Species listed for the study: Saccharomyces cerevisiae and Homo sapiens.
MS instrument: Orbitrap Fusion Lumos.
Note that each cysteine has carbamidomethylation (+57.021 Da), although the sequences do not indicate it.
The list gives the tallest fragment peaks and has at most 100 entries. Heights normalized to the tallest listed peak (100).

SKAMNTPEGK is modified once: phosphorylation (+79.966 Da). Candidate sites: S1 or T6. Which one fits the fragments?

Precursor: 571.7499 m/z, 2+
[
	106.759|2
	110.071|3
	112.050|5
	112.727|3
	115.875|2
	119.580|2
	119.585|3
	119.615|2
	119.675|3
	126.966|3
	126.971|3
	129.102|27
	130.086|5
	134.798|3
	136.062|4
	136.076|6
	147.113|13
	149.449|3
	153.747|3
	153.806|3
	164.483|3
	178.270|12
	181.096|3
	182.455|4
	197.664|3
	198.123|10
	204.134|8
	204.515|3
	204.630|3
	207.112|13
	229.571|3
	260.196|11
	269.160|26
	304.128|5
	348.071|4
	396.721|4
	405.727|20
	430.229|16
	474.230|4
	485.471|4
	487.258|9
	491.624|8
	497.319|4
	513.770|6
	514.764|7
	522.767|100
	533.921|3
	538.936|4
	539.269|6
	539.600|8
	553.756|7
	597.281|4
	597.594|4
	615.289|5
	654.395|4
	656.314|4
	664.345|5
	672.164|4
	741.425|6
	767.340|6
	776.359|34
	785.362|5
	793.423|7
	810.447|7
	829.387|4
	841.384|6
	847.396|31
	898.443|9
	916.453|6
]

Compatible with y7 at 776.359 and y8 at 847.396: S1. Not compatible: T6. Result: site S1, S[Phospho]KAMNTPEGK.

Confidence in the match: 99%
Marked peaks:
- y1-H2O, 129.102
- y1-NH3, 130.086
- y1, 147.113
- b2-H3PO4, 198.123
- y2, 204.134
- b3-H3PO4, 269.160
- y4, 430.229
- b6-H3PO4, 615.289
- y7, 776.359
- y8-H2O, 829.387
- b8-H3PO4, 841.384
- y8, 847.396